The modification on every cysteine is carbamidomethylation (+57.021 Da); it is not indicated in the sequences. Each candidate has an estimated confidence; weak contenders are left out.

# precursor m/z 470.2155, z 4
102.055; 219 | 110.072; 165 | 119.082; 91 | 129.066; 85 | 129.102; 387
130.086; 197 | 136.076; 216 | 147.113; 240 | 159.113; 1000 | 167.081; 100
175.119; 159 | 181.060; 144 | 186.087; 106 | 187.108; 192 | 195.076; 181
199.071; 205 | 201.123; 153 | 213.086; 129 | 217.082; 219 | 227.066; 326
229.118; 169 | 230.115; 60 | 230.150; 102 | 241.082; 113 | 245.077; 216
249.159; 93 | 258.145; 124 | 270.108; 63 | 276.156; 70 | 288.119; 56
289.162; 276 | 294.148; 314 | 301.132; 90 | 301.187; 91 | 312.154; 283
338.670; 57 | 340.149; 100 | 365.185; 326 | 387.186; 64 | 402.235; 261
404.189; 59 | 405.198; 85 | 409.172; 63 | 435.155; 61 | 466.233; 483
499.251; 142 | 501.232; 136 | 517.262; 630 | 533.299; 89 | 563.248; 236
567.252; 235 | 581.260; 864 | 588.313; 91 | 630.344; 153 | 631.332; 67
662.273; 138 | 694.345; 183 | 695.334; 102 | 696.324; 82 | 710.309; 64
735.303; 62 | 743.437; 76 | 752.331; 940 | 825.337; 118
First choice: EETQEDKDCPIKEEK, probability 90%
Modifications: only the fixed ones
Chemical formula: C76H124N20O33S
Calculated mass: 1876.8360 Da
Bonds covered: 5 of 14
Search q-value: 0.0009
Source protein: Tyrosine-protein phosphatase non-receptor type 1 (PTPN1, P18031)
Neutral mass: 1876.833 Da
Residues whose order the peaks leave open: E1-C9, P10-I11
Fragment annotation:
| m/z | ion |
|---|---|
| 147.113 | y1 |
| 276.156 | y2 |
| 405.198 | y3 |
| 533.299 | y4 |
| 743.437 | y6 |
| 129.102 | y1-H2O |
| 130.086 | y1-NH3 |
| 258.145 | y2-H2O |
| 387.186 | y3-H2O |
| 501.232 | y8-NH3^2 |
| 241.082 | b2-H2O |
| 102.055 | a1 |
Likely interfering peptide: EDIDTAM(+15.99)K, 2+, precursor 469.71. Ions: b2 245.077, y2 294.148, y3 365.185, y4 466.233, y5 581.260, y6 694.345

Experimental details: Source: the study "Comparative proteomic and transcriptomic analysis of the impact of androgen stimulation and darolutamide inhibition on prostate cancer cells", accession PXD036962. Sample from Homo sapiens. The digest was prepared with trypsin. Instrument: Q Exactive Plus, HCD.